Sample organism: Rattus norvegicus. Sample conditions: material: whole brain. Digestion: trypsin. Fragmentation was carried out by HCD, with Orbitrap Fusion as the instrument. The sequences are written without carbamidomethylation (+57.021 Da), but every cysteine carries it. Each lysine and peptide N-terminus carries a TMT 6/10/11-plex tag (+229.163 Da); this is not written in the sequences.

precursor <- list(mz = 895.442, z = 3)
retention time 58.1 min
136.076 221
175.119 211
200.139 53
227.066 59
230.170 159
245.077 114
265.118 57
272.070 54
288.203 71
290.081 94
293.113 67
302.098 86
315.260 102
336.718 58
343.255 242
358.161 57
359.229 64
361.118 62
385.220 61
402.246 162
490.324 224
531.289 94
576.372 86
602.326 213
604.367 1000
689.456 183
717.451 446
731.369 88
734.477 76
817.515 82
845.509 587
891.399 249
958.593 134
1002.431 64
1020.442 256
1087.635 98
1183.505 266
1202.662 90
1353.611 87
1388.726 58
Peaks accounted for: 175.119 y1 +R, 288.203 y2 +I, 402.246 y3 +N, 531.289 y4 +E, 602.326 y5 +A, 731.369 y6 +E, 891.399 y7 +C, 1020.442 y8 +E, 1183.505 y9 +Y, 1353.611 y11 +GL, 343.255 b1 +I, 490.324 b2 +F, 604.367 b3 +N, 717.451 b4 +I, 845.509 b5 +Q, 958.593 b6 +L, 1087.635 b7 +E, 1202.662 b8 +D, 1388.726 b10 +EG, 385.220 y3-NH3, 1002.431 y8-H2O, 315.260 a1, 576.372 a3, 689.456 a4, 817.515 a5, 227.066 int ED-H2O, 245.077 int ED, 265.118 int YE-CO, 272.070 int EC-H2O, 290.081 int EC, 293.113 int YE, 302.098 int DEG, 358.161 int LED, 361.118 int CEA, 136.076 imm. Y, 230.170 intact tag
ID: IFNIQLEDEGLYECEAENIR (99%)
Elemental formula: C114[13C]4H183N28[15N]O40S | Monoisotopic mass: 2683.3002 Da | Cleavages seen: 19 of 19 | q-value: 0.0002 | Protein: Contactin-1 (Cntn1, Q63198) | Residues: 297-316 | Neutral mass: 2683.304 Da | Order not fixed by the main ion series: none